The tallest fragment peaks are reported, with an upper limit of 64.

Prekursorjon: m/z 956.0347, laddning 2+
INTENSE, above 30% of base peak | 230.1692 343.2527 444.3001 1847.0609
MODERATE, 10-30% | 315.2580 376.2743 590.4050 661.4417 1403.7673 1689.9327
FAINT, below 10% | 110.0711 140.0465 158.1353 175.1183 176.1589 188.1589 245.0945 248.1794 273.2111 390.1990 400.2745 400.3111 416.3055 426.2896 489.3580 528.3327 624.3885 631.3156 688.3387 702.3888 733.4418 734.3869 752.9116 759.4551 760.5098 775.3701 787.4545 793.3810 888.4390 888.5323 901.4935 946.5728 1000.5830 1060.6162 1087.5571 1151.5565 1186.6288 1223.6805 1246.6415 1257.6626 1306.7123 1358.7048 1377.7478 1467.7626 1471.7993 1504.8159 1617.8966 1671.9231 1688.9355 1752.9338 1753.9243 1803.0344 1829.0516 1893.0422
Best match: [+229.1629]-LTPM[+15.9949]YNGEVATLK[+229.1629], 0.99
Modified residues: a TMT 6/10/11-plex tag on the N-terminus, oxidation on M4 and a TMT 6/10/11-plex tag on K13 | Elemental formula: C80[13C]8H145N17[15N]2O25S | Precursor error: -2.1 ppm | Matched intensity: 55% | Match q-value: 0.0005 | Taxon: Nematostella vectensis
Peak assignments: tag ion 230.1692; a1 315.2580; b1 343.2527; y1 376.2743; a2 416.3055; b2-H2O 426.2896; b2 444.3001; y2 489.3580; y3 590.4050; b4-CH4SO 624.3885; y4 661.4417; y11-CH4SO^2 702.3888; y11^2 734.3869; y5 760.5098; b5-CH4SO 787.4545; b6-CH4SO 901.4935; y7 946.5728; y8 1060.6162; b8-CH4SO 1087.5571; b8 1151.5565; b9-CH4SO 1186.6288; y9 1223.6805; b10-CH4SO 1257.6626; y10-CH4SO 1306.7123; b11-CH4SO 1358.7048; y11-CH4SO 1403.7673; y11 1467.7626; b12-CH4SO 1471.7993; y12-CH4SO 1504.8159

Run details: The sample material stems from Nematostella vectensis. Recorded for this sample: material: decellularized mesoglea (extracellular matrix). Digestion protease: trypsin. Analysis was carried out on Q Exactive.